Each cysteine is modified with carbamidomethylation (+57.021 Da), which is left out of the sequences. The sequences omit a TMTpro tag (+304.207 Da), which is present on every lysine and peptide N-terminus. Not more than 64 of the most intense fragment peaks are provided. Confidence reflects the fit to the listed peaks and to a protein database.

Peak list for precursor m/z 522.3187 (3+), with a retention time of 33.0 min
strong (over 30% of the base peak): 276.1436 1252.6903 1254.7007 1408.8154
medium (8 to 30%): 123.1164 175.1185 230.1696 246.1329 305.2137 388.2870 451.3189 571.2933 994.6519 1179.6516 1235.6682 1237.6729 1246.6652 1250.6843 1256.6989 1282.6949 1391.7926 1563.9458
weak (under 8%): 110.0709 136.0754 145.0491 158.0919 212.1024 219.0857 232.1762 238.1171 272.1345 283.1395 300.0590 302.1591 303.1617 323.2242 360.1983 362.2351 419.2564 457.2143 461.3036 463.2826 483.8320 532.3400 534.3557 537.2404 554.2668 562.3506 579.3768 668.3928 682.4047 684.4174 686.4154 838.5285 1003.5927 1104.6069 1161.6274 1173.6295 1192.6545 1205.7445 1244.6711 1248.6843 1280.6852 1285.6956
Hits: {"GTVKPNANR": "90%"}
Calculated mass: 1563.9342 Da
Bond coverage: 6 of 8
Neutral mass: 1563.934 Da
Termini: one end was not made by the enzyme
Interpreted peaks:
158.09,y1-NH3
175.12,y1
272.13,y2-NH3
305.21,tag ion
360.20,y3
362.24,b1
457.21,y4-NH3
463.28,b2
534.36,a3
554.27,y5-NH3
562.35,b3
571.29,y5
994.65,b4
1003.59,y6
1205.74,b6

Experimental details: The sample was sourced from Mus musculus. Recorded for this sample: material: chondrocytes; extract: total protein (unenriched); fraction: 12. Proteolysis was carried out with trypsin. What were the spectra measured on? Orbitrap Fusion Lumos.